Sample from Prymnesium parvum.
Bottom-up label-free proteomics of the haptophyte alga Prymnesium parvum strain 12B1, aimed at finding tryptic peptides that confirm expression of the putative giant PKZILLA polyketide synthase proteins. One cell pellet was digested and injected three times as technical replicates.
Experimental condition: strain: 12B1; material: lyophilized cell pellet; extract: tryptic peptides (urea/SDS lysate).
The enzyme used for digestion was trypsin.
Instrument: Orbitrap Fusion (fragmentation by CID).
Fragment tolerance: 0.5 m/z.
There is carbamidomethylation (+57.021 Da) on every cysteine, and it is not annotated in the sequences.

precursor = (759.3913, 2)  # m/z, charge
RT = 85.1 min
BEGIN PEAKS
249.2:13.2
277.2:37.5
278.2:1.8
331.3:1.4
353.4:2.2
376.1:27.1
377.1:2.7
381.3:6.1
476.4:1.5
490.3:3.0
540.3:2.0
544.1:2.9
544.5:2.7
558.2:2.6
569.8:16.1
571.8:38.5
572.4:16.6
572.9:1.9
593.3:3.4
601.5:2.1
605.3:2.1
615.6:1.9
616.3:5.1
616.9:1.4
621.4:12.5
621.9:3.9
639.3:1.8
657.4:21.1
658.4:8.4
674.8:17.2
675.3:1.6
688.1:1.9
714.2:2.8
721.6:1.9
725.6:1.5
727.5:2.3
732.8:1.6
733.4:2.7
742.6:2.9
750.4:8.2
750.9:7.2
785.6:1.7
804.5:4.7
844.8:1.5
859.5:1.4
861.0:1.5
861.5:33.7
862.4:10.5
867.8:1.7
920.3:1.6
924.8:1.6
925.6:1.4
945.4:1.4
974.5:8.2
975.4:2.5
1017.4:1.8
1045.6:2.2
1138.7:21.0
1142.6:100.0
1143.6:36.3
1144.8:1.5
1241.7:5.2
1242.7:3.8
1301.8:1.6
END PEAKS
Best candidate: FEVPAIGAQESLEK (confidence 0.99)
Modifications: none; Molecular formula: C68H108N16O23; Backbone bonds with an ion: 9 of 13; From protein: H(+)-transporting two-sector ATPase (AB1Y20_014614, A0AB34IDL3); Protein positions: 571-584; Taxon: Prymnesium parvum
Explained peaks: 249.2 (a2); 277.2 (b2); 376.1 (b3); 377.1 (b3 M+1); 544.5 (b5); 571.8 (y11(2+)); 605.3 (y5); 621.4 (y12(2+)); 657.4 (b6); 658.4 (b6 M+1); 733.4 (y6); 750.4 (p-H2O(2+)); 804.5 (y7); 861.5 (y8); 862.4 (y8 M+1); 974.5 (y9); 975.4 (y9 M+1); 1045.6 (y10); 1142.6 (y11); 1143.6 (y11 M+1); 1241.7 (y12); 1242.7 (b12)